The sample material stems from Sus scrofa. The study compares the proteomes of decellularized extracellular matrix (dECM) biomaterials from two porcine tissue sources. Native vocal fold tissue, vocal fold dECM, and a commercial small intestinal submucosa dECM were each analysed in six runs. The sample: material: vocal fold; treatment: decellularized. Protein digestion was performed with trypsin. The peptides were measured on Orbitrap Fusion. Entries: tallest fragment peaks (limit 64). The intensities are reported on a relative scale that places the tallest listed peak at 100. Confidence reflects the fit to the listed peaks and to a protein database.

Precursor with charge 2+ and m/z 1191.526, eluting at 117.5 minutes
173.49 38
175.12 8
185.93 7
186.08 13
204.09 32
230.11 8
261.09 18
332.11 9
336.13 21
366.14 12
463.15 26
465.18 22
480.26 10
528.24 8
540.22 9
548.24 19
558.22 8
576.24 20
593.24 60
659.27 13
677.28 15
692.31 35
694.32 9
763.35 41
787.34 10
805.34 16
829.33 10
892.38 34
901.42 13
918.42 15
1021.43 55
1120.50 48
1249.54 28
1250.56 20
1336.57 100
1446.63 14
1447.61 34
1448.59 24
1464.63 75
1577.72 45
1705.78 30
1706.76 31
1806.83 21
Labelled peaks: y1 = 175.12; y2 = 336.13; y3 = 465.18; y4 = 593.24; y5 = 692.31; y6 = 763.35; y7 = 892.38; y8 = 1021.43; y9 = 1120.50; y10 = 1249.54; y11 = 1336.57; y12 = 1464.63; y13 = 1577.72; y14 = 1705.78; y15 = 1806.83; b2 = 261.09; b4 = 463.15; b5 = 576.24; b6 = 677.28; b7 = 805.34; b8 = 918.42; y12-H2O = 1446.63; y12-NH3 = 1447.61; b5-H2O = 558.22; b6-H2O = 659.27; b7-H2O = 787.34; a5 = 548.24; internal TQ = 230.11; internal ESD = 332.11
Peptide: MESDLTQLQSEVEEAVQEC[Carboxymethyl]R
ID confidence: 99%
Molecular formula: C95H156N26O41S2
Backbone bonds with an ion: 17 of 19